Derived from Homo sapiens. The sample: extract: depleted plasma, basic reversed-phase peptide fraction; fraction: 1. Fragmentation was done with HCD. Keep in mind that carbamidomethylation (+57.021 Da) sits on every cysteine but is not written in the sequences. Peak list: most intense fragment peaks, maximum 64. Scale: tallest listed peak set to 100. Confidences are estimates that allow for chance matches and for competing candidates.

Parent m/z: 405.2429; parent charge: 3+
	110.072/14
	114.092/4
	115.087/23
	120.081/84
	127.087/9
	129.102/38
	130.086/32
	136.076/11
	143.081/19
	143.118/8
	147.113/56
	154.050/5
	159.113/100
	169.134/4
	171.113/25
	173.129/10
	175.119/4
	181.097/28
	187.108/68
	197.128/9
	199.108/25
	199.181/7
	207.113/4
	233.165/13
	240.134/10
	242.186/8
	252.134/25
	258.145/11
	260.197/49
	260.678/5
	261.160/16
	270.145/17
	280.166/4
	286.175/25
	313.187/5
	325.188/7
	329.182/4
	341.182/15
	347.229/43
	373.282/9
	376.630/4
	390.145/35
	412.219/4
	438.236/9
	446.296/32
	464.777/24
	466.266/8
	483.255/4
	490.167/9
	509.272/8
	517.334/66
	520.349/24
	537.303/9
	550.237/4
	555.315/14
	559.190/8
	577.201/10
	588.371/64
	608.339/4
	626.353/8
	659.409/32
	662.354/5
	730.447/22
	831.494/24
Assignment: SVVPTAAAAVSLK
Estimated probability: 99%
Molecular formula: C54H96N14O17; Monoisotopic mass: 1212.7078 Da; Mass error: -0.8 ppm; Protein: Complement C4-A (C4A, P0C0L4); Residues: 900-912; Observed mass: 1212.707 Da; Residues whose order the peaks leave open: S1-V2
Marked peaks: 115.087 internal-AA-CO; 129.102 y1-H2O; 130.086 y1-NH3; 143.081 internal-AA; 143.118 internal-AV-CO; 147.113 y1; 159.113 a2; 169.134 internal-VP-CO; 171.113 internal-AV; 181.097 internal-PT-H2O; 187.108 b2; 197.128 internal-VP; 199.108 internal-PT; 240.134 internal-AVS-H2O; 242.186 y2-H2O; 252.134 internal-PTA-H2O; 258.145 internal-AVS; 260.197 y2; 270.145 internal-PTA; 286.175 b3; 313.187 internal-AAAV; 329.182 internal-AAVS; 341.182 internal-PTAA; 347.229 y3; 412.219 internal-PTAAA; 446.296 y4; 464.777 y10²⁺; 466.266 b5-H2O; 483.255 internal-PTAAAA; 517.334 y5; 537.303 b6-H2O; 555.315 b6; 588.371 y6; 608.339 b7-H2O; 626.353 b7; 659.409 y7; 730.447 y8; 831.494 y9